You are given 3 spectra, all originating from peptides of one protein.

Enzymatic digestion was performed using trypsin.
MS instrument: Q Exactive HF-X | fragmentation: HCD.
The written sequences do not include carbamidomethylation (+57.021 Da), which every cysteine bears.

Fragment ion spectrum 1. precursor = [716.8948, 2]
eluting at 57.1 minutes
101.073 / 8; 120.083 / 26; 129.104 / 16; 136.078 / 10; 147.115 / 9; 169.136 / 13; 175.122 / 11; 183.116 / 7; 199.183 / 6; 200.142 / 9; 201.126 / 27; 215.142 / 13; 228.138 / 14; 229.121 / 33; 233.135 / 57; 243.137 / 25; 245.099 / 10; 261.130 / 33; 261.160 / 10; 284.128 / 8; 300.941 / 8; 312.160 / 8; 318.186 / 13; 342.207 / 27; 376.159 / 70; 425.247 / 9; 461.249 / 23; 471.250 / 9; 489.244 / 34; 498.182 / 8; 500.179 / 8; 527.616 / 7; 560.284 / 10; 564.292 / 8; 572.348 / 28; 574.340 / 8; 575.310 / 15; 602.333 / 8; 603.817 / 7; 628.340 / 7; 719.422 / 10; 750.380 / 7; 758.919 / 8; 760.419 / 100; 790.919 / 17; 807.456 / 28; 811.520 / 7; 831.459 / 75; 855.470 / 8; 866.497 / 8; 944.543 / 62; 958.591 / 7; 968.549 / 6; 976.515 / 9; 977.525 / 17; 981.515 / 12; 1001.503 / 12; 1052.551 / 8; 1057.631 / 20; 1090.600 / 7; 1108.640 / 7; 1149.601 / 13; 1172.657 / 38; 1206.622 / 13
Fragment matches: y(7) at 760.419, y(8) at 831.459, b(3) at 376.159, y(9) at 944.543, a(2) at 233.135, y(11) at 1172.657, b(4) at 489.244, b(2) at 261.130, internal ID at 229.121, internal IDI at 342.207, internal ID-CO at 201.126, imm F at 120.083, a(4) at 461.249, y(10) at 1057.631, y(1) at 175.122, b(4)-CH4SO at 425.247, imm Q at 101.073, b(3)-CH4SO at 312.160, b(5) at 602.333, y(5) at 564.292
Candidate: M[+15.9949]IDILAPVGFGQR
Reliability: very high
Close rivals: none close

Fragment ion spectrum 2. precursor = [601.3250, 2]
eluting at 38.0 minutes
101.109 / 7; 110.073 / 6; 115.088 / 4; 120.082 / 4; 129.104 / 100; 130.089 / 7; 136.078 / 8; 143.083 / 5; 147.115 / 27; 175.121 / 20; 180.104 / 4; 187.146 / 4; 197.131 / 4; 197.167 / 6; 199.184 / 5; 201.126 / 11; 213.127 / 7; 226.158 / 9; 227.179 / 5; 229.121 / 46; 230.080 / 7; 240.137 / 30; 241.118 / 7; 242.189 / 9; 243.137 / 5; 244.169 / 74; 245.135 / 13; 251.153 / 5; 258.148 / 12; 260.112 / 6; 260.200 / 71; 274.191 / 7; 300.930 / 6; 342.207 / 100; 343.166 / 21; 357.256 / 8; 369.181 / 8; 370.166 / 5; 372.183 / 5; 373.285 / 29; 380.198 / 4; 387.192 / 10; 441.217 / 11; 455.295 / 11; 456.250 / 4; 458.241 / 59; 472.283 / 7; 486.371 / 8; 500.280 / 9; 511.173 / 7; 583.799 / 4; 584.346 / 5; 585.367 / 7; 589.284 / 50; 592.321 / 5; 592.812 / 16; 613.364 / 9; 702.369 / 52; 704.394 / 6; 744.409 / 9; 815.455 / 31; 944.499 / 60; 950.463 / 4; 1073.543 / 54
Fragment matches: y(8) at 944.499, y(4) at 458.241, y(9) at 1073.543, y(6) at 702.369, y(5) at 589.284, y(7) at 815.455, b(2)-H2O at 240.137, y(1) at 175.121, precursor-NH3++ at 592.812, internal LM at 245.135, b(2) at 258.148, y(4)-NH3 at 441.217, b(3) at 387.192, b(6) at 744.409, b(5) at 613.364, b(4) at 500.280, b(3)-H2O at 369.181, a(4) at 472.283, b(2)-NH3 at 241.118, a(1) at 101.109, a(5) at 585.367, internal EEL at 372.183, precursor-H2O++ at 592.321, internal LL at 227.179, internal LL-CO at 199.184, b(3)-NH3 at 370.166, internal EL at 243.137
Candidate: KEELLMPGER
Reliability: very high
Close rivals: none close

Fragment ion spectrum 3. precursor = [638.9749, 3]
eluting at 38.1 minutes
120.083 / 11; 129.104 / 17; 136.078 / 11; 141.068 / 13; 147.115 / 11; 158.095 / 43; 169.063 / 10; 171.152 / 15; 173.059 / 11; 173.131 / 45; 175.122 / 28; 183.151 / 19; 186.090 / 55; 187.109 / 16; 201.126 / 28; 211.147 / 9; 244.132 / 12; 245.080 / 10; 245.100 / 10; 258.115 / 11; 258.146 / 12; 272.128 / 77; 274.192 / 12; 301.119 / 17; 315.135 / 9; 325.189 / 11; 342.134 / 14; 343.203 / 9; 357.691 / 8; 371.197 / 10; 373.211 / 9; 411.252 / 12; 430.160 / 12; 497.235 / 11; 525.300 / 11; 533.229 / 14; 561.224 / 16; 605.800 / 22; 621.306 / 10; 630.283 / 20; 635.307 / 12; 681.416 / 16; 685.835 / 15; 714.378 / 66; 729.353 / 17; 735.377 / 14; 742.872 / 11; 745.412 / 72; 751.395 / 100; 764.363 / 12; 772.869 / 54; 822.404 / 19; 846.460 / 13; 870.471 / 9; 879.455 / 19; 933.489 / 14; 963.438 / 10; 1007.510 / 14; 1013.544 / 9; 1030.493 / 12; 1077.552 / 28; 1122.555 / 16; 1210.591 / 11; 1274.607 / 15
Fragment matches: y(6) at 751.395, b(3) at 272.128, y(13)++ at 772.869, y(1)-NH3 at 158.095, y(1) at 175.122, y(14)++ at 822.404, y(7) at 879.455, y(12)++ at 729.353, y(11)++ at 685.835, y(8) at 1007.510, y(10)++ at 635.307, y(3) at 411.252, y(13)-NH3++ at 764.363, a(3) at 244.132, y(2) at 274.192, y(4) at 525.300, imm F at 120.083, b(2) at 173.059, b(4) at 371.197, internal VVSS at 373.211, a(4) at 343.203
Candidate: GDVVSSTFDQQPENHVR
Reliability: high
Close rivals: none close

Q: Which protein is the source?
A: Transcription termination factor Rho (rho, A0AAW9JQD7, Carnobacterium maltaromaticum).

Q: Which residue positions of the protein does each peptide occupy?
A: MIDILAPVGFGQR (161-173), GDVVSSTFDQQPENHVR (225-241), KEELLMPGER (367-376).

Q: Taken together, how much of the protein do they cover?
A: Coverage: 40 of 431 residues, 9%.